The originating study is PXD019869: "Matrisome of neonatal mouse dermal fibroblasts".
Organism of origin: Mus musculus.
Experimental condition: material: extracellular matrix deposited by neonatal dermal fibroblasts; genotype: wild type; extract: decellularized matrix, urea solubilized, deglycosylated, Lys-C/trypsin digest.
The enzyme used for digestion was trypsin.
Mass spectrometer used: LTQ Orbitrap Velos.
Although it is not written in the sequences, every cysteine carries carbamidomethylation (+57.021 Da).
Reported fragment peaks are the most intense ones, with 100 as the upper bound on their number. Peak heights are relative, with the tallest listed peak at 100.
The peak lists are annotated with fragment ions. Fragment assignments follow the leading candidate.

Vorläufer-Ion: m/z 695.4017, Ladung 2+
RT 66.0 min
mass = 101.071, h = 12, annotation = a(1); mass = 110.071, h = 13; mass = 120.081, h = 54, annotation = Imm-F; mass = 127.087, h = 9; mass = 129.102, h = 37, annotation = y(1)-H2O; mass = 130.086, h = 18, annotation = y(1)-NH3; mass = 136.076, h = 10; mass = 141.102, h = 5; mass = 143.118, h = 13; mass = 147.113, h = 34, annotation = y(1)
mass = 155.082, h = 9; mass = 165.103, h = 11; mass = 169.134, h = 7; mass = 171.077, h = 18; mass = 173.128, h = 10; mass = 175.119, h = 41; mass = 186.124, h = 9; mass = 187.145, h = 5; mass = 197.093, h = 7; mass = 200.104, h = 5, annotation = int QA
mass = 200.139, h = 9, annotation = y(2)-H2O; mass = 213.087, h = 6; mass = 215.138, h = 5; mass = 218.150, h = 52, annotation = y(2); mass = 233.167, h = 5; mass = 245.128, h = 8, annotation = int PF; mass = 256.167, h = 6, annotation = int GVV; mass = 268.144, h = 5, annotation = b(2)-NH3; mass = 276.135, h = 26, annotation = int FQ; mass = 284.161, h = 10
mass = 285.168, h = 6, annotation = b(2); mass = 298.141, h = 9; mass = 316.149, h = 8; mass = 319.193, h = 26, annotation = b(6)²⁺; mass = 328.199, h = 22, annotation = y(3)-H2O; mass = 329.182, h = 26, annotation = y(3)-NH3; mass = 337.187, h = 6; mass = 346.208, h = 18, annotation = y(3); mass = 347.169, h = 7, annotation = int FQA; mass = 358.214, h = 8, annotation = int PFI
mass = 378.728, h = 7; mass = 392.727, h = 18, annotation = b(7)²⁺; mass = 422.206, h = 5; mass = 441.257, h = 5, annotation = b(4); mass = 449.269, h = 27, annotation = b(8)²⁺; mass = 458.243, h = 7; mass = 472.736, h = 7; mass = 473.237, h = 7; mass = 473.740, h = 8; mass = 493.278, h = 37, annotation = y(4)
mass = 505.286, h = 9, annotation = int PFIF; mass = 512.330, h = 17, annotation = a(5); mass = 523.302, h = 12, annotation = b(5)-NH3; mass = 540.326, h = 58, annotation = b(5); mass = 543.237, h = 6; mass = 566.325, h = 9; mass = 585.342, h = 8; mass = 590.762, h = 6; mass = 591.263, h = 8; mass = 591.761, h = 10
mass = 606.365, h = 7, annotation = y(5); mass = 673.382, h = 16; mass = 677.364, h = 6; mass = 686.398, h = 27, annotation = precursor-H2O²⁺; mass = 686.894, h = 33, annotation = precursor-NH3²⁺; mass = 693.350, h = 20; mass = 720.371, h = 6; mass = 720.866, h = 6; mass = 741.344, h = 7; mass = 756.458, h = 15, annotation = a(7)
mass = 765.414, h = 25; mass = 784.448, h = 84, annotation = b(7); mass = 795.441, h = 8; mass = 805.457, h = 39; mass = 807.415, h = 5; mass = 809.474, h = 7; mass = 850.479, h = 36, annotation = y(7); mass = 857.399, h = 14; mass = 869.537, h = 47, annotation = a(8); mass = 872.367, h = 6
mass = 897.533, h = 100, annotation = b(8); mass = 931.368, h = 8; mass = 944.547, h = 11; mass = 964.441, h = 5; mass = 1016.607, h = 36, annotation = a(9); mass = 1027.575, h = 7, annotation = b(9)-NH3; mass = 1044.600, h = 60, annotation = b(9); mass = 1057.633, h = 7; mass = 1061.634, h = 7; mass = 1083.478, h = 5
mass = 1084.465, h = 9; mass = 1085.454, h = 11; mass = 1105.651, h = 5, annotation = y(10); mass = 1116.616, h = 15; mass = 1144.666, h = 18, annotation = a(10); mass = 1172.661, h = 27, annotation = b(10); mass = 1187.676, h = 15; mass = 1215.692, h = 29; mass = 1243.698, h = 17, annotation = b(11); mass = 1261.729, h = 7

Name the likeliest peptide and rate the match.
QRGVVPFIFQAK
Confidence in the match: near certain
Also possible: n/a

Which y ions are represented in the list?
y1, y2, y3, y4, y5, y7 and y10.

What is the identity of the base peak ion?
m/z 897.533: b(8), the first 8 residues (QRGVVPFI), charge 1+.